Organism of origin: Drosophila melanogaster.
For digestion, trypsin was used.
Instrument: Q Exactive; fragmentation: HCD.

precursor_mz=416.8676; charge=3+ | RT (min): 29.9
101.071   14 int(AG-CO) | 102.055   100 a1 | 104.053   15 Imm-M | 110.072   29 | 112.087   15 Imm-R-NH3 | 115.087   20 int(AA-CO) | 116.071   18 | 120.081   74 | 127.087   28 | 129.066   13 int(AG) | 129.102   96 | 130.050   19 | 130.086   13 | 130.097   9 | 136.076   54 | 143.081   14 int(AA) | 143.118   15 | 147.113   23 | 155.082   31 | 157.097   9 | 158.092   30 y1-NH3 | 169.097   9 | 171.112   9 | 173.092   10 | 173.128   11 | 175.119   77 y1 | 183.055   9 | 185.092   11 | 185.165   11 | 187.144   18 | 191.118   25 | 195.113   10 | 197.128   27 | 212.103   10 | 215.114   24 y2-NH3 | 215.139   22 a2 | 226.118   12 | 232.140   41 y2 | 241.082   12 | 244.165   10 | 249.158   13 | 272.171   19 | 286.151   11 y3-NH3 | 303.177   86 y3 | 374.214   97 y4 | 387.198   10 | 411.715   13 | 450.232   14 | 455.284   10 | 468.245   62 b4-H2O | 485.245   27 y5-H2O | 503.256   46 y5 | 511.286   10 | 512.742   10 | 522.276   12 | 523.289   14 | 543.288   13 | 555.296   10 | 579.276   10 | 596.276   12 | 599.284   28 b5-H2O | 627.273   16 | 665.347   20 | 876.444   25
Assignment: EIKDMEEAAGR
ID confidence: high
Competing matches: n/a
Modified residues: none
Chemical formula: C50H85N15O20S
Calculated monoisotopic mass: 1247.5816 Da
Mass error: -0.5 ppm
Share of listed intensity explained: 47%
Bonds covered: 5 of 10
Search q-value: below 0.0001
Precursor neutral mass: 1247.581 Da
Order taken from the database: E1-E6